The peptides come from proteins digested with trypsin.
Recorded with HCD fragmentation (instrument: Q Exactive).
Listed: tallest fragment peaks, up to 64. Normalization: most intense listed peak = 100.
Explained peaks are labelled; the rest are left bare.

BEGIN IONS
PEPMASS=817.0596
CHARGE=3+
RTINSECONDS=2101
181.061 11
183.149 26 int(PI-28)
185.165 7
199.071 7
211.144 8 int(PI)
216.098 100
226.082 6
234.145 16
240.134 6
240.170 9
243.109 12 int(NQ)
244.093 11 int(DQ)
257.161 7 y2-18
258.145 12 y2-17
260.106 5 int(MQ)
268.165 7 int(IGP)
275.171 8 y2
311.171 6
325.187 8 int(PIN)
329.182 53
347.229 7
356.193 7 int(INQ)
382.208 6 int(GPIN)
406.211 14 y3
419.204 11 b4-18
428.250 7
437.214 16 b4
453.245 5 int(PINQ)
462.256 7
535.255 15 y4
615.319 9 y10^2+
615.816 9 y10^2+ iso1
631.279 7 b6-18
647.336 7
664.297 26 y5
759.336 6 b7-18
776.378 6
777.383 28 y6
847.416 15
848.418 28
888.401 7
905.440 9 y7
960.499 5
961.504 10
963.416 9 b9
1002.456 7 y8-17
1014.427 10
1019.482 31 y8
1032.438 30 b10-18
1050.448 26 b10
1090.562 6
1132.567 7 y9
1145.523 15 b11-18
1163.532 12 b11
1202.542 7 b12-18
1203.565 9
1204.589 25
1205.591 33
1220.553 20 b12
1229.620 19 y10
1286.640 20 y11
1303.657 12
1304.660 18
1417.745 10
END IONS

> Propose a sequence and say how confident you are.
- EGIHPDQEGSIGPINQIEEMQK | confident, 99%
Likely co-fragmented peptide: SQLVDQIAENADISK (2+, m/z 815.92): b2 216.098, y2 234.145, b3 329.182, y3 347.229, b4 428.250, y4 462.256, y6 647.336, y7 776.378, y8 847.416, y9 960.499